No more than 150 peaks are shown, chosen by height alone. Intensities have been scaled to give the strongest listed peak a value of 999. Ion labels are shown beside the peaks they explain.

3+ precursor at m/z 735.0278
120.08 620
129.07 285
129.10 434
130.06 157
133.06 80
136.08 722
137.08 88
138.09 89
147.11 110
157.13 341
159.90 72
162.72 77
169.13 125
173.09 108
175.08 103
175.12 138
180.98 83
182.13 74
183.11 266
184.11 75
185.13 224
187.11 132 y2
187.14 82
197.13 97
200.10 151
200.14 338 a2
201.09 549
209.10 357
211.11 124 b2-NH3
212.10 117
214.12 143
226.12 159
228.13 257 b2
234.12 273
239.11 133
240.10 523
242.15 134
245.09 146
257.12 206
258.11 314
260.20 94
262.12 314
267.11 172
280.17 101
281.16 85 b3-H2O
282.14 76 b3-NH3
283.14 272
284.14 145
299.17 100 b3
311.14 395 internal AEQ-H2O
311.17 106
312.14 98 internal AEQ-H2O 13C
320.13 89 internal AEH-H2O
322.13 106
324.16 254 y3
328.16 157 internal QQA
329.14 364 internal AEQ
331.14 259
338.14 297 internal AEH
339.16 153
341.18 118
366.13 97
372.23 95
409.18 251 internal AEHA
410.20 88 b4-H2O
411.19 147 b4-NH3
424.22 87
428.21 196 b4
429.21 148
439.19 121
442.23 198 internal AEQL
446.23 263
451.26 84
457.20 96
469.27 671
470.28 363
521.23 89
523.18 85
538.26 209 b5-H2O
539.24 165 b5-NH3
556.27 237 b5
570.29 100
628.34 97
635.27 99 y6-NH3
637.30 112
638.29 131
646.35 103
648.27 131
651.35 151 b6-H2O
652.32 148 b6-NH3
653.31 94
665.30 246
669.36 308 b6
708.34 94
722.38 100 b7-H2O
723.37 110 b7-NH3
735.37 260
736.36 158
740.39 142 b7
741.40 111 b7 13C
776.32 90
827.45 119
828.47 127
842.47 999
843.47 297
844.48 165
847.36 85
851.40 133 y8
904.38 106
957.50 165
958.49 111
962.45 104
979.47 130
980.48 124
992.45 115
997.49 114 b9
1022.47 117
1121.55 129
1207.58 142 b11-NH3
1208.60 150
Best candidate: QVAEQLAEQVQQAQQAEHAP
Reliability: 0.99
PTMs: none
Theoretical neutral mass: 2202.0665 Da
Backbone bonds with an ion: 10 of 19
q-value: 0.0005
Peptide ends: one end was not made by the enzyme
Order taken from the database: Q1-V2, E8-Q9, V10-Q12, A13-E17, A19-P20

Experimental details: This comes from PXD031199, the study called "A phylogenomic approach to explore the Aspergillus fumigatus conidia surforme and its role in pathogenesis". Recorded for this sample: material: conidial surface peptides (trypsin shaving); medium: potato dextrose agar. Proteins were proteolysed with trypsin. The measurements were made on Q Exactive HF.